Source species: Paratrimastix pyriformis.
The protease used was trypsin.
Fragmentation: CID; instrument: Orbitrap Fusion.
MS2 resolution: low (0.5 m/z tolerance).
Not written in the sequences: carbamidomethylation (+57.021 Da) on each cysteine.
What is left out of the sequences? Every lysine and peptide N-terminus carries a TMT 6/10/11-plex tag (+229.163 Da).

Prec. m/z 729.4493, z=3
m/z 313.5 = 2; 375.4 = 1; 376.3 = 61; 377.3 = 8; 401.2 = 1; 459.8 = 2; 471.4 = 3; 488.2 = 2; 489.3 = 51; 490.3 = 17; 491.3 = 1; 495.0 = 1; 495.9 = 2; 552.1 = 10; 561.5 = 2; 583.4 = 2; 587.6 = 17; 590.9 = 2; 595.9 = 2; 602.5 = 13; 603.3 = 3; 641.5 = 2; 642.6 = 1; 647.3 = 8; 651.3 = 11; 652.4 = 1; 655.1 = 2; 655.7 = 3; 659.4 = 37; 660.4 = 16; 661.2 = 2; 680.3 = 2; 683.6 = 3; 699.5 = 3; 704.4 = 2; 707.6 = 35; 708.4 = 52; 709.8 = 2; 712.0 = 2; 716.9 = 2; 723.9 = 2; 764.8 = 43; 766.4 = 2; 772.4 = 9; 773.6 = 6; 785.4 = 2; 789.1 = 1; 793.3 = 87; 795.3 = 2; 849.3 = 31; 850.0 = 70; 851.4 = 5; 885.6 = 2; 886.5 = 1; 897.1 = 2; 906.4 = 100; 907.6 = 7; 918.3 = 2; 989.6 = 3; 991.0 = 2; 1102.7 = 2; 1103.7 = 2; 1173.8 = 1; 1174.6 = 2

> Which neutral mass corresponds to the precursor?
Subtract 1.00728 from the m/z and multiply the result by 3: 2185.326 Da.

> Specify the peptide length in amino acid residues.
The peptide is 16 residues long.

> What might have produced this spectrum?
1. FLANNEALAQLLGLIK [0.99]

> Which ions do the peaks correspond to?
376.3 = y1; 489.3 = y2; 602.5 = y3; 659.4 = y4; 377.3 = b1; 459.8 = b6++; 989.6 = b7; 552.1 = b8++; 587.6 = b9++; 651.3 = b10++; 708.4 = b11++; 764.8 = b12++; 793.3 = b13++; 906.4 = b15++; 772.4 = b5-NH3 or y5; 849.3 = y14++ or b14++; 603.3 = y3 M+1; 660.4 = y4 M+1